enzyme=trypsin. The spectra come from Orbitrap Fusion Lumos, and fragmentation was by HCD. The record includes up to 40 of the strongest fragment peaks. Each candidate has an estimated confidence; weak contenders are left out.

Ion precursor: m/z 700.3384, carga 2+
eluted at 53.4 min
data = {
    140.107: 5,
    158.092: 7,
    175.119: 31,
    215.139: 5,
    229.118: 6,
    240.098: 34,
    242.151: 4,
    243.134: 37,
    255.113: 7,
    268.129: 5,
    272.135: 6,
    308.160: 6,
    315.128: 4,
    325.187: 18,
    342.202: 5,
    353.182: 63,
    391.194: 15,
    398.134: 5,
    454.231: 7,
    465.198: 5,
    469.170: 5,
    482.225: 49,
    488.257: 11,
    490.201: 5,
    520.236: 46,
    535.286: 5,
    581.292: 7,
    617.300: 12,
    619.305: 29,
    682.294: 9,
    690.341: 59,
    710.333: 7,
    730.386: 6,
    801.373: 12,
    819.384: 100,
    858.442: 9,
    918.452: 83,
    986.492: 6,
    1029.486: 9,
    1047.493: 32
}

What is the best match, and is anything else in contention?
{"[Gln->pyro-Glu]-QQLEVEAVETDR": "near certain"}

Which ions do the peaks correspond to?
158.092 [y1-NH3]; 175.119 [y1]; 215.139 [int(LE-CO)]; 229.118 [int(EV)]; 240.098 [b2]; 242.151 [int(QL)]; 243.134 [int(LE)]; 272.135 [y2-H2O]; 325.187 [a3]; 342.202 [int(LEV)]; 353.182 [b3]; 391.194 [y3]; 454.231 [a4]; 465.198 [b4-NH3]; 482.225 [b4]; 520.236 [y4]; 581.292 [b5]; 619.305 [y5]; 690.341 [y6]; 710.333 [b6]; 801.373 [y7-H2O]; 819.384 [y7]; 918.452 [y8]; 1029.486 [y9-H2O]; 1047.493 [y9]